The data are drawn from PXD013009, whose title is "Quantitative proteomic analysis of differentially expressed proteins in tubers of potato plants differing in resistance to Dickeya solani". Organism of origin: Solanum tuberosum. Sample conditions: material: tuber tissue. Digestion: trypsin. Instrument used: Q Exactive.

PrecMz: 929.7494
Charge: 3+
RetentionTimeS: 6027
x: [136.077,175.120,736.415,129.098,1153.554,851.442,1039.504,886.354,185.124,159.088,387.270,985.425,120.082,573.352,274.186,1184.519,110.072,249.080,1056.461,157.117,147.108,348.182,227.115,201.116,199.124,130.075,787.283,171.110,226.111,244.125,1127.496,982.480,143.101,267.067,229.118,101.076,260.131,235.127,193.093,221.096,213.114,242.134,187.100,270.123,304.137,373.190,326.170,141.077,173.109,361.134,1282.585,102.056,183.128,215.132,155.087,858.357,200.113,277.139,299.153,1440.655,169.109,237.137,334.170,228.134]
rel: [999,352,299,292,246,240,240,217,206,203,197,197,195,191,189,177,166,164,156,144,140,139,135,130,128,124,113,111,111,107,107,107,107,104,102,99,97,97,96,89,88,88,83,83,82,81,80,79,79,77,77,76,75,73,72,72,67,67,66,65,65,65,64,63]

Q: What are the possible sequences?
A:
1. C[Methylthio]GTAVDHGVVAAGYGTENGMDYWIVR | 0.99

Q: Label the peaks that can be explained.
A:
m/z 175.120: y1
m/z 274.186: y2
m/z 387.270: y3
m/z 573.352: y4
m/z 736.415: y5
m/z 851.442: y6
m/z 982.480: y7
m/z 1039.504: y8
m/z 1153.554: y9
m/z 1282.585: y10
m/z 1440.655: y12
m/z 787.283: b8
m/z 886.354: b9
m/z 985.425: b10
m/z 1056.461: b11
m/z 1127.496: b12
m/z 1184.519: b13
m/z 858.357: a9
m/z 102.056: Imm-E
m/z 110.072: Imm-H
m/z 136.077: Imm-Y

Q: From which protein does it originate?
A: Cysteine protease (KY290_009955, A0ABQ7VWG2), residues 277 to 302.

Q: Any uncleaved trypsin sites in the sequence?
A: No, none.

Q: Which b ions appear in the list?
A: b8, b9, b10, b11, b12 and b13.